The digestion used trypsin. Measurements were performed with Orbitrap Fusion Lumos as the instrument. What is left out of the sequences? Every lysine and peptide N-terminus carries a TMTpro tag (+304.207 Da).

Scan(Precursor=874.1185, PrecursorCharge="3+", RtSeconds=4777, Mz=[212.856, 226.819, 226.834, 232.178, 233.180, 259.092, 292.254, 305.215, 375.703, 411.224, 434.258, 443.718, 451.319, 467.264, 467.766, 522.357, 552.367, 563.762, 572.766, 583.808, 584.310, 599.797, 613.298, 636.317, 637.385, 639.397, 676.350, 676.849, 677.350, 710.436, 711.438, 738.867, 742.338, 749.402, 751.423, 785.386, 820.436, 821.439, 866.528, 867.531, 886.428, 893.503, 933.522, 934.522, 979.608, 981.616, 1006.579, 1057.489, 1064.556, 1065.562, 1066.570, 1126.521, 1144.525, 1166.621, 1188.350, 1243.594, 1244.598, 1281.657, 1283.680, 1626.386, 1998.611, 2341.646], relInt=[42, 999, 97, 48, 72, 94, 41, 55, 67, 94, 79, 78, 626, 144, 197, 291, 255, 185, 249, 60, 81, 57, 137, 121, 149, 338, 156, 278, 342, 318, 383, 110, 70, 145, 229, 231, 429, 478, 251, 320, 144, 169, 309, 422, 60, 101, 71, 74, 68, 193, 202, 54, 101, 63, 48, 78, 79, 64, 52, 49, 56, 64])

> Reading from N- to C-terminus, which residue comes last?
Lysine, symbol K.

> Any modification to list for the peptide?
Yes, it bears oxidation on M2.

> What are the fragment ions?
whole tag (305.215), b1 (434.258), y1 (451.319), y2 (522.357), y3 (637.385), y4 (751.423), b4 (785.386), b5 (886.428), y6 (893.503), y7 (1006.579), b7 (1057.489), b8-H2O (1126.521), b8 (1144.525), b9 (1243.594), b9 M+1 (1244.598)

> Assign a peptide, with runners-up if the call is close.
#1 EM[Oxidation]GFTGNSVEELIAANDAK (99%)
Apparently also in the isolation window: ESDLALMTNAGTEIGVASTK, 3+, precursor 872.81. Ions: y2 (552.367), b3 (636.317), y3 (639.397), y4 (710.436), b4 (749.402), b5 (820.436), y6 (866.528), b6 (933.522), y7 (979.608), b7 (1064.556)